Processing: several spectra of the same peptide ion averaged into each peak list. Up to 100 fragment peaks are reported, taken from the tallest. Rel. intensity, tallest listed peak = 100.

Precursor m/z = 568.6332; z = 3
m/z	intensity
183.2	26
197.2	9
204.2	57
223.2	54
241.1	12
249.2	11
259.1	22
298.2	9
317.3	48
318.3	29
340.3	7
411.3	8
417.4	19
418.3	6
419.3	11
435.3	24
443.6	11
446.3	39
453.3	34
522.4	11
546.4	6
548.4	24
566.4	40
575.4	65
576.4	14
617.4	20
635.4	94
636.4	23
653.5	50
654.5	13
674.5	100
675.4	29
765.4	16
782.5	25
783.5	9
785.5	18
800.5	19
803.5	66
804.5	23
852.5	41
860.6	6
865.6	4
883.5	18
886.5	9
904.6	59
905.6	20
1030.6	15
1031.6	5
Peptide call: HLTTLSFTEVEELGK (confidence 99%)
Modified residues: none
Matched intensity: 79%
Residues the ladder does not order: H1-T4, G14-K15
Explained peaks: 204.2: y2; 223.2: a2; 317.3: y3; 435.3: b4-H2O; 446.3: y4; 453.3: b4; 548.4: b5-H2O; 566.4: b5; 575.4: y5; 576.4: y5 isotope; 617.4: y11-H2O 2+; 635.4: b6-H2O; 636.4: b6-H2O isotope; 653.5: b6; 654.5: b6 isotope; 674.5: y6; 675.4: y6 isotope; 782.5: b7-H2O; 783.5: b7-H2O isotope; 785.5: y7-H2O; 800.5: b7; 803.5: y7; 804.5: y7 isotope; 883.5: b8-H2O; 886.5: y8-H2O; 904.6: y8; 905.6: y8 isotope; 1030.6: b9; 1031.6: b9 isotope

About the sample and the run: Biological source: Zea mays. For these spectra the fragmentation method was HCD. Fragment tolerance: 0.5 m/z.